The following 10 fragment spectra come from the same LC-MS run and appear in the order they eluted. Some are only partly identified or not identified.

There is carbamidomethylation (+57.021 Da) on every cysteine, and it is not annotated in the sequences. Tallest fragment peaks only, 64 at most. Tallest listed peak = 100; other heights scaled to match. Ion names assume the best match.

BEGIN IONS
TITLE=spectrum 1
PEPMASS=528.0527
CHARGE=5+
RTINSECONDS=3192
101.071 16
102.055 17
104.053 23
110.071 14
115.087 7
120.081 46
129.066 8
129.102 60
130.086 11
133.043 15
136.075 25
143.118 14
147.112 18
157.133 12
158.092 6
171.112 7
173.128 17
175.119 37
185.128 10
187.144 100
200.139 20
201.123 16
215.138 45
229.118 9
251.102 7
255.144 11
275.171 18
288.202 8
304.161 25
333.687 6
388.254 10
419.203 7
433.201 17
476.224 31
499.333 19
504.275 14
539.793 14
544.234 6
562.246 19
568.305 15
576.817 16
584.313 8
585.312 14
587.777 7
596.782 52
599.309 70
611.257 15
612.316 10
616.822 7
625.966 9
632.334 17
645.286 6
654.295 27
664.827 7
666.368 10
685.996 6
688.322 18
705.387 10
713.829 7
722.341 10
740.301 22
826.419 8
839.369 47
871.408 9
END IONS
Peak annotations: 175.119 is y1; 304.161 is y2; 433.201 is y3; 562.246 is y4; 596.782 is y9(2+); 654.295 is y10(2+); 688.322 is y17(3+); 419.203 is b3; 476.224 is b4; 599.309 is b11(2+); 664.827 is b12(2+); 722.341 is b13(2+); 625.966 is b16(3+); 158.092 is y1-NH3; 544.234 is y4-H2O; 645.286 is y5-H2O; 587.777 is y9-H2O(2+); 713.829 is b13-NH3(2+); 102.055 is imm. E; 104.053 is imm. M; 120.081 is imm. F
Interpretation: FRDGPPLRGSNMDFREPTEEER with an M+1 precursor, 0.90
Calculated monoisotopic mass: 2634.2245 Da | Intensity explained: 38% | Residues whose order the peaks leave open: F1-D3, P6-N11, F14-E16, P17-T18

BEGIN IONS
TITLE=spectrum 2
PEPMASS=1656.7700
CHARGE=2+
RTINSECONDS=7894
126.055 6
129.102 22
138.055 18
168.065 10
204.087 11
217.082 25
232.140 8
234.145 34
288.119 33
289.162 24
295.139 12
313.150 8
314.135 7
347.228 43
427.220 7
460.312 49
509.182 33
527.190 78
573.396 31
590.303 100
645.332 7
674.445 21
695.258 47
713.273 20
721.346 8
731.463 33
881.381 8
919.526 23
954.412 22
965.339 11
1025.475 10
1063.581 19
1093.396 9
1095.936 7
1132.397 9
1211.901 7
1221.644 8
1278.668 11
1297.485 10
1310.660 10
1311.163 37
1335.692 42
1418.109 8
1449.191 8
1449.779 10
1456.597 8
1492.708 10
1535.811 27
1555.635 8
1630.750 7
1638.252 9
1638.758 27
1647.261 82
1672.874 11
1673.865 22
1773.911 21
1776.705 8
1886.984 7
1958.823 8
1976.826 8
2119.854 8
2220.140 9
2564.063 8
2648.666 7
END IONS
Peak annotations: 234.145 is y2; 347.228 is y3; 460.312 is y4; 573.396 is y5; 674.445 is y6; 731.463 is y7; 919.526 is y9; 1063.581 is y11; 1221.644 is y13; 1278.668 is y14; 1335.692 is y15; 1535.811 is y17; 1672.874 is y18; 1773.911 is y19; 1886.984 is y20; 1310.660 is y26(2+); 965.339 is b8; 1093.396 is b9; 1297.485 is b11; 1776.705 is b15; 1976.826 is b17; 129.102 is y1-H2O; 1132.397 is b10-H2O; 1958.823 is b17-H2O; 2564.063 is b25-NH3; 1418.109 is b28-NH3(2+); 1647.261 is precursor-H2O(2+); 217.082 is internal-ES; 288.119 is internal-AES; 1311.163 is y26(2+) isotope; 1673.865 is y18 isotope
Interpretation: EAESCDCLQGFQLTHSLGGGTGSGMGTLLLSK with an M+1 precursor, 0.90
Calculated monoisotopic mass: 3310.5268 Da | Intensity explained: 55% | Residues whose order the peaks leave open: E1-D6, C7-L8, G10-F11, S16-L17, G20-T21, G22-S23, G24-M25, S31-K32

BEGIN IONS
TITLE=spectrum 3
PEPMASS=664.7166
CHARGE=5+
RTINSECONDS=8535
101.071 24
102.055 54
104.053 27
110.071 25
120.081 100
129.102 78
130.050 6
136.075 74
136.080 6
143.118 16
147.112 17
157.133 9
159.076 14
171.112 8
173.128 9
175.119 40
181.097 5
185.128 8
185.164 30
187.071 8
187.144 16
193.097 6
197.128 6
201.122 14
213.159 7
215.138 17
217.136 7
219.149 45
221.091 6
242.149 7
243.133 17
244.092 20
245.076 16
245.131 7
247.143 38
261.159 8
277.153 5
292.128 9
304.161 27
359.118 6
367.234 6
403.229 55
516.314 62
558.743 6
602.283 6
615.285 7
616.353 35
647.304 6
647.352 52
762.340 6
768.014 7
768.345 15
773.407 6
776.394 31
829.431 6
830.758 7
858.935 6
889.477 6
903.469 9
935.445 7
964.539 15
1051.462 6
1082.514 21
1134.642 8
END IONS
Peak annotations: 175.119 is y1; 304.161 is y2; 403.229 is y3; 516.314 is y4; 647.352 is y5; 776.394 is y6; 889.477 is y7; 187.071 is b2; 244.092 is b3; 359.118 is b4; 558.743 is b10(2+); 615.285 is b11(2+); 768.014 is b20(3+); 159.076 is a2; 101.071 is imm. Q; 102.055 is imm. E; 104.053 is imm. M; 768.345 is b20(3+) isotope
Interpretation: DAGDKDKEQELSEEDKQLQDELEMLVER, 0.90
Calculated monoisotopic mass: 3318.5409 Da | Intensity explained: 37% | Residues whose order the peaks leave open: D1-A2, K5-E10, S12-D20

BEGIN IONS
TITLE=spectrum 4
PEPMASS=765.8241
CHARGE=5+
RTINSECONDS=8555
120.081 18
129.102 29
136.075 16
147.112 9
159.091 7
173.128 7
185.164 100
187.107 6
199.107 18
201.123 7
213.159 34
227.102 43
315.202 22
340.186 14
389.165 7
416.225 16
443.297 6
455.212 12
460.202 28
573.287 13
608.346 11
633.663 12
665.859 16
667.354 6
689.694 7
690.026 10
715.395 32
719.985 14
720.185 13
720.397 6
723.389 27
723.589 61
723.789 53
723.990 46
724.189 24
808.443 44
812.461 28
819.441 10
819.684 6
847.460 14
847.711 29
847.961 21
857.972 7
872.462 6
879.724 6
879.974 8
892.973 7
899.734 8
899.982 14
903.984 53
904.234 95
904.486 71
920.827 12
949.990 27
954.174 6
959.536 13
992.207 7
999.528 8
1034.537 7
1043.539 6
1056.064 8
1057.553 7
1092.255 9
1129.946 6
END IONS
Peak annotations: 147.112 is y1; 315.202 is y3; 443.297 is y4; 608.346 is y10(2+); 665.859 is y11(2+); 715.395 is y12(2+); 808.443 is y14(2+); 857.972 is y15(2+); 954.174 is y26(3+); 723.389 is y33(5+); 213.159 is b2; 1056.064 is b20(2+); 129.102 is y1-H2O; 201.123 is y2-NH3; 904.486 is b17-NH3(2+); 185.164 is a2; 340.186 is internal-IPE; 455.212 is internal-PELN[Deamidated]; 120.081 is imm. F; 723.589 is y33(5+) isotope; 723.789 is y33(5+) 2nd isotope; 723.990 is y33(5+) 3rd isotope
Interpretation: VIPELN[Deamidated]GKLTGMAFRVPTANVSVVDLTCRLEKPAK, 0.55; or VIPELNGKLTGMAFRVPTANVSVVDLTCRLEKPAK with an M+1 precursor, 0.20; or VIPELNGKLTGMAFRVPTAN[Deamidated]VSVVDLTCRLEKPAK, 0.10

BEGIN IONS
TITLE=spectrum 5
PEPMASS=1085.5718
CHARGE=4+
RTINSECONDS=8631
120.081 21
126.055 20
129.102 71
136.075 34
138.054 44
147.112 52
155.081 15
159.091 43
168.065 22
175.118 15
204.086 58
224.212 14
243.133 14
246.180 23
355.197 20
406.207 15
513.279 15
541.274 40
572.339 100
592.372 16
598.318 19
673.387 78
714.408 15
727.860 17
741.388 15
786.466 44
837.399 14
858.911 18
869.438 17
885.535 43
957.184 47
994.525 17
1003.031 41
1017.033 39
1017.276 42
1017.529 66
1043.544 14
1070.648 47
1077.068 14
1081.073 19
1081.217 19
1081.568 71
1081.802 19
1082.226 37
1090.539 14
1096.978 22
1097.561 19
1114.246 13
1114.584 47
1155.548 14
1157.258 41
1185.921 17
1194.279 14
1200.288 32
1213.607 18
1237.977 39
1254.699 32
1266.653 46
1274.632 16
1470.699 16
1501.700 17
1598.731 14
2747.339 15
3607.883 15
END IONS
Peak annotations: 147.112 is y1; 246.180 is y2; 572.339 is y5; 673.387 is y6; 786.466 is y7; 885.535 is y8; 1070.648 is y10; 592.372 is y11(2+); 714.408 is y13(2+); 957.184 is y27(3+); 1081.217 is y30(3+); 1114.246 is y31(3+); 1157.258 is y32(3+); 1266.653 is y35(3+); 1017.033 is y38(4+); 541.274 is b5; 741.388 is b7; 869.438 is b8; 1097.561 is b10; 129.102 is y1-H2O; 513.279 is a5; 1081.073 is precursor-NH3(4+); 155.081 is internal-GP; 243.133 is internal-EL; 355.197 is internal-SGPL; 136.075 is imm. Y; 159.091 is imm. W; 1017.276 is y38(4+) isotope; 1017.529 is y38(4+) 2nd isotope; 1114.584 is y31(3+) isotope
Interpretation: WSGPLSLQEVDEQPQHPLHVTYAGAAVDELGKVLTPTQVK with an M+1 precursor, 0.85
Calculated monoisotopic mass: 4337.2332 Da | Intensity explained: 58% | Residues whose order the peaks leave open: W1-S2, G3-L5, S6-L7, D11-Q13, P14-V27, D28-E29, G31-K32, P36-Q38

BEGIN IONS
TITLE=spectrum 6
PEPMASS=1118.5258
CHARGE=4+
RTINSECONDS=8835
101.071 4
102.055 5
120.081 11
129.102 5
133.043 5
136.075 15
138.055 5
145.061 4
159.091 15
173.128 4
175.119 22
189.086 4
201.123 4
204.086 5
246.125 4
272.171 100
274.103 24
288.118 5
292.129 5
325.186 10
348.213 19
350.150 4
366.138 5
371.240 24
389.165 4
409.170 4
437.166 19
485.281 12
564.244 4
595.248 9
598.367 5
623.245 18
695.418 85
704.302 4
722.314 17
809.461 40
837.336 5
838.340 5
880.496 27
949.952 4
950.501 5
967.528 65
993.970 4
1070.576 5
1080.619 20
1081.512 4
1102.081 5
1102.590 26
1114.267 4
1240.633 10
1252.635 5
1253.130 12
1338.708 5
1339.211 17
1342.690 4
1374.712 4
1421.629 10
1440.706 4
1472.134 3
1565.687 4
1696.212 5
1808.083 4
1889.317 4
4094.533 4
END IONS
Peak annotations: 175.119 is y1; 272.171 is y2; 371.240 is y3; 485.281 is y4; 598.367 is y5; 695.418 is y6; 348.213 is y6(2+); 809.461 is y7; 880.496 is y8; 967.528 is y9; 1080.619 is y10; 1240.633 is y11; 145.061 is b2; 274.103 is b3; 437.166 is b4; 623.245 is b5; 722.314 is b6; 837.336 is b7; 1421.629 is b24(2+); 950.501 is y9-NH3; 704.302 is b6-H2O; 409.170 is a4; 595.248 is a5; 173.128 is internal-IS-CO; 201.123 is internal-IS; 288.118 is internal-ETG; 325.186 is internal-NPL; 350.150 is internal-YW; 389.165 is internal-TGET; 564.244 is internal-YWVD; 101.071 is imm. Q; 102.055 is imm. E; 120.081 is imm. F; 133.043 is imm. C(cam); 136.075 is imm. Y; 159.091 is imm. W; 838.340 is b7 isotope
Interpretation: SGEYWVDPNQGCKLDAIKVFCNMETGETCISANPLNVPR with an M+1 precursor, 0.55; or SGEYWVDPN[Deamidated]QGCKLDAIKVFCNMETGETCISANPLNVPR, 0.20; or SGEYWVDPNQ[Deamidated]GCKLDAIKVFCNMETGETCISANPLNVPR, 0.10

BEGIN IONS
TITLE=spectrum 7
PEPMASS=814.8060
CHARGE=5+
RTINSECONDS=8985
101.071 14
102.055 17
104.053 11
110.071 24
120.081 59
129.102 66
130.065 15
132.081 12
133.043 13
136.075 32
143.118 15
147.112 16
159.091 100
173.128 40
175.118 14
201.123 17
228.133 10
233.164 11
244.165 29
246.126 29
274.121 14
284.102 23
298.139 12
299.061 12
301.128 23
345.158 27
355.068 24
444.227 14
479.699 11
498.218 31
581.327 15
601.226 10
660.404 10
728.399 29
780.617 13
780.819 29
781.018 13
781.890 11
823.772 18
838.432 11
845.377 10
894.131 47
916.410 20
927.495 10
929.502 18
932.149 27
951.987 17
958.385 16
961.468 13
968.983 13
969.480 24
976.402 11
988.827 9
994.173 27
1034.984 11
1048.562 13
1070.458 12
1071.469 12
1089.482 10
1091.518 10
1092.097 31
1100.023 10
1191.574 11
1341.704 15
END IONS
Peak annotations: 147.112 is y1; 244.165 is y2; 1092.097 is y19(2+); 728.399 is y19(3+); 894.131 is y24(3+); 932.149 is y25(3+); 994.173 is y26(3+); 274.121 is b2; 345.158 is b3; 444.227 is b4; 976.402 is b10; 1089.482 is b11; 129.102 is y1-H2O; 958.385 is b10-H2O; 1071.469 is b11-H2O; 133.043 is a1; 246.126 is a2; 173.128 is internal-SI-CO; 201.123 is internal-SI; 228.133 is internal-AVG; 301.128 is internal-WN; 498.218 is internal-PDGID; 101.071 is imm. Q; 102.055 is imm. E; 110.071 is imm. H; 120.081 is imm. F; 159.091 is imm. W
Interpretation: CIAVGESDGSIWNPDGIDPKELEDFKLQHGSILGFPK with an M+1 precursor, 0.80; or CIAVGESDGSIWN[Deamidated]PDGIDPKELEDFKLQHGSILGFPK, 0.05
A deamidated peptide is hard to tell from a heavier isotope of the unmodified one.

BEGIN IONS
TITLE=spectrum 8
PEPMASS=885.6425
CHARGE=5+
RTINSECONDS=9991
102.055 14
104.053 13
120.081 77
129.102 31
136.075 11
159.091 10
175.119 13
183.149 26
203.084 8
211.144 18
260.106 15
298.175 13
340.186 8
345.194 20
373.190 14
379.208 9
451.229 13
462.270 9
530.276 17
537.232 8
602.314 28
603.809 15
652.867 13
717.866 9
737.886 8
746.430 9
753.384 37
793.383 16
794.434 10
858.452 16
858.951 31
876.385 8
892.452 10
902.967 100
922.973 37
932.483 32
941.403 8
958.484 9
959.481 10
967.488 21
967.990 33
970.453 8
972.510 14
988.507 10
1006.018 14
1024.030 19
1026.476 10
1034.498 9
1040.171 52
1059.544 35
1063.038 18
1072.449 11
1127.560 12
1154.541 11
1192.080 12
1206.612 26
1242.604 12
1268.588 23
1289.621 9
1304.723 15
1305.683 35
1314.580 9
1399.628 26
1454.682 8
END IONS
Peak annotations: 175.119 is y1; 746.430 is y6; 1304.723 is y10; 652.867 is y10(2+); 902.967 is y15(2+); 602.314 is y15(3+); 967.488 is y16(2+); 1024.030 is y17(2+); 1289.621 is y22(2+); 1454.682 is y25(2+); 1040.171 is y27(3+); 462.270 is b4; 988.507 is b9; 1059.544 is b10; 530.276 is b10(2+); 1206.612 is b11; 603.809 is b11(2+); 1305.683 is b12; 958.484 is y16-H2O(2+); 183.149 is internal-PI-CO; 211.144 is internal-PI; 298.175 is internal-PIS; 340.186 is internal-LEP; 102.055 is imm. E; 104.053 is imm. M; 120.081 is imm. F; 136.075 is imm. Y; 159.091 is imm. W; 967.990 is y16(2+) isotope
Interpretation: KIGYNPDTVAFVPISGWNGDNMLEPSANMPWFKGWKVTR with an M+1 precursor, 0.90
Calculated monoisotopic mass: 4422.1718 Da | Intensity explained: 55% | Residues whose order the peaks leave open: K1-Y4, N5-V9, P13-I14, S15-W17, N18-M22, P25-M29, P30-K33, G34-T38

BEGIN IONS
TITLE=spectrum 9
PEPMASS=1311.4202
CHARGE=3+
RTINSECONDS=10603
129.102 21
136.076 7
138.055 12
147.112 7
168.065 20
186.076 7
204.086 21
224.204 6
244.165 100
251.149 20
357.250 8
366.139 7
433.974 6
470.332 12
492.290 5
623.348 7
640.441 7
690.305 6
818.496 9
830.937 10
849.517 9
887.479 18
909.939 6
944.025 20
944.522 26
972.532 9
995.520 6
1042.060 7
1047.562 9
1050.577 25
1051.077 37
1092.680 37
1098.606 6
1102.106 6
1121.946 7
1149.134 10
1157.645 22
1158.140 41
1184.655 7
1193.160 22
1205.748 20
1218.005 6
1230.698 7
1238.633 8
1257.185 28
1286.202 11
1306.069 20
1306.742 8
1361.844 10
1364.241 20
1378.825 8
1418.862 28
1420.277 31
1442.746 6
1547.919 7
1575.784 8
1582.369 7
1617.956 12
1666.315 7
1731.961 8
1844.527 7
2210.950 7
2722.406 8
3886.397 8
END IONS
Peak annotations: 147.112 is y1; 244.165 is y2; 357.250 is y3; 470.332 is y4; 640.441 is y6; 1092.680 is y10; 1205.748 is y11; 1361.844 is y13; 1418.862 is y14; 1617.956 is y16; 251.149 is b2; 492.290 is b4; 818.496 is b7; 1047.562 is b9; 830.937 is b14(2+); 887.479 is b15(2+); 944.025 is b16(2+); 972.532 is b17(2+); 1050.577 is b19(2+); 1157.645 is b21(2+); 1193.160 is b22(2+); 1257.185 is b23(2+); 1420.277 is b27(2+); 1582.369 is b30(2+); 1844.527 is b35(2+); 129.102 is y1-H2O; 1042.060 is b19-NH3(2+); 1149.134 is b21-NH3(2+); 1184.655 is b22-NH3(2+); 623.348 is internal-PNIQAV; 944.522 is b16(2+) isotope; 1051.077 is b19(2+) isotope; 1158.140 is b21(2+) isotope
Interpretation: HLQLAVRNDEELNKLLGGVTIAQGGVLPNIQAVLLPK with an M+1 precursor, 0.90
Calculated monoisotopic mass: 3930.2419 Da | Intensity explained: 70% | Residues whose order the peaks leave open: H1-L2, Q3-L4, A5-R7, N8-D9, E10-K14, G18-V19, T20-I21, G25-V26, P28-I30, A32-V33

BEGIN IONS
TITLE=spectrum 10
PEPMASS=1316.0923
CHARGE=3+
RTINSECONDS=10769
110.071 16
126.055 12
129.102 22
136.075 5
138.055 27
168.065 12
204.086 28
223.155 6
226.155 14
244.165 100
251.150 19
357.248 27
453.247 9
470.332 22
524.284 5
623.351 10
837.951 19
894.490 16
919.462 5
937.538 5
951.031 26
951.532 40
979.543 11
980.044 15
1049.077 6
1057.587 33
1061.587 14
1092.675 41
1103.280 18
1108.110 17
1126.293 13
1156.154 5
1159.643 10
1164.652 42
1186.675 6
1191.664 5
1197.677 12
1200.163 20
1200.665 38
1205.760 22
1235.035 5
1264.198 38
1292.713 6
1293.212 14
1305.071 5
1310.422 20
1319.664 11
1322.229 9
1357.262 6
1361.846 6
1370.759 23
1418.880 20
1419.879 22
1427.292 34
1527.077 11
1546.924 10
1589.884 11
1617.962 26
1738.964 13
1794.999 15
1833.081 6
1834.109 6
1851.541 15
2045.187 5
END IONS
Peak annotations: 244.165 is y2; 357.248 is y3; 470.332 is y4; 1092.675 is y10; 1205.760 is y11; 1361.846 is y13; 1418.880 is y14; 1546.924 is y15; 1617.962 is y16; 2045.187 is y21; 251.150 is b2; 1061.587 is b9; 1319.664 is b11; 837.951 is b14(2+); 894.490 is b15(2+); 951.031 is b16(2+); 979.543 is b17(2+); 1057.587 is b19(2+); 1108.110 is b20(2+); 1164.652 is b21(2+); 1200.163 is b22(2+); 1264.198 is b23(2+); 1292.713 is b24(2+); 1370.759 is b26(2+); 1427.292 is b27(2+); 1794.999 is b34(2+); 1851.541 is b35(2+); 129.102 is y1-H2O; 226.155 is y2-H2O; 1049.077 is b19-NH3(2+); 1191.664 is b22-NH3(2+); 223.155 is a2; 453.247 is internal-PNIQ; 524.284 is internal-PNIQA; 623.351 is internal-PNIQAV; 110.071 is imm. H; 951.532 is b16(2+) isotope; 980.044 is b17(2+) isotope; 1200.665 is b22(2+) isotope; 1293.212 is b24(2+) isotope; 1419.879 is y14 isotope
Interpretation: HLQLAIRNDEELNKLLGGVTIAQGGVLPNIQAVLLPK with an M+1 precursor, 0.90
Calculated monoisotopic mass: 3944.2575 Da | Intensity explained: 77% | Residues whose order the peaks leave open: H1-L2, Q3-D9, L12-K14, G18-V19, G25-V26, P28-V33, P36-K37

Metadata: The biological source of the sample is Homo sapiens. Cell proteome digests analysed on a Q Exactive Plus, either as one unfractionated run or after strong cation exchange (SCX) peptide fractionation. Proteolysis was carried out with trypsin. How were the ions fragmented? By HCD.